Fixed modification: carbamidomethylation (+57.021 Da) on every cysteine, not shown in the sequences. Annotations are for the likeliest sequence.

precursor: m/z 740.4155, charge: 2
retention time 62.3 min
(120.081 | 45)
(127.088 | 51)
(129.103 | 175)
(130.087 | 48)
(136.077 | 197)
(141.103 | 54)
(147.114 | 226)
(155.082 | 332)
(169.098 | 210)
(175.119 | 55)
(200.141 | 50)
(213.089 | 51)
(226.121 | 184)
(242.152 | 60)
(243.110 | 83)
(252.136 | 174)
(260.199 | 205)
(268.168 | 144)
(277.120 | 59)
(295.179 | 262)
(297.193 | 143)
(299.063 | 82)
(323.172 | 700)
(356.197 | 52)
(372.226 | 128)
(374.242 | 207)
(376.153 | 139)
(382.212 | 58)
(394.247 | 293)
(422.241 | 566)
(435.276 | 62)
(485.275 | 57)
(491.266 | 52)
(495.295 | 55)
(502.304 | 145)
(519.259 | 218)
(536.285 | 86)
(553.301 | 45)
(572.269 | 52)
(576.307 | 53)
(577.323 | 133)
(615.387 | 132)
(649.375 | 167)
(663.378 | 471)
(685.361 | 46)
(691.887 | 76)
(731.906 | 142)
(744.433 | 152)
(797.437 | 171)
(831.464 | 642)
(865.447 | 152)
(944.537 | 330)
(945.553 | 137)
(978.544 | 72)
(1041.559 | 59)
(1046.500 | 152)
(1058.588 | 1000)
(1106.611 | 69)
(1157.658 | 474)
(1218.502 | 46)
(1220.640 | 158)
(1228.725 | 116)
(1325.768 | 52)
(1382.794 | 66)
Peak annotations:
y1 147.114
y2 260.199
y3 374.242
y4 502.304
y5 615.387
y6 744.433
y7 831.464
y8 944.537
y9 1058.588
y10 1157.658
y12 1325.768
y12++ 663.378
y13 1382.794
y13++ 691.887
b2 155.082
b3 252.136
b4 323.172
b5 422.241
b6 536.285
b7 649.375
b9 865.447
b10 978.544
b11 1106.611
b12 1220.640
y1-H2O 129.103
y1-NH3 130.087
y4-NH3 485.275
y9-NH3 1041.559
b6-NH3 519.259
a2 127.088
a4 295.179
a5 394.247
precursor-NH3++ 731.906
int PA-CO 141.103
int PA 169.098
int GPA 226.121
int IQ 242.152
int QN 243.110
int PAV 268.168
int IQN 356.197
int PAVN 382.212
int PAVNL 495.295
Top candidate: PGPAVNLSEIQNIK
P(correct): 0.99
PTMs: none
Formula: C65H110N18O21
Calculated mass: 1478.8093 Da
Error: +4.8 ppm
Backbone bonds with an ion: 13 of 13
Protein's organism: Homo sapiens
Measured neutral mass: 1478.816 Da
Order taken from the database: none

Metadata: Organism: Homo sapiens. Tandem mass spectra were obtained by HCD.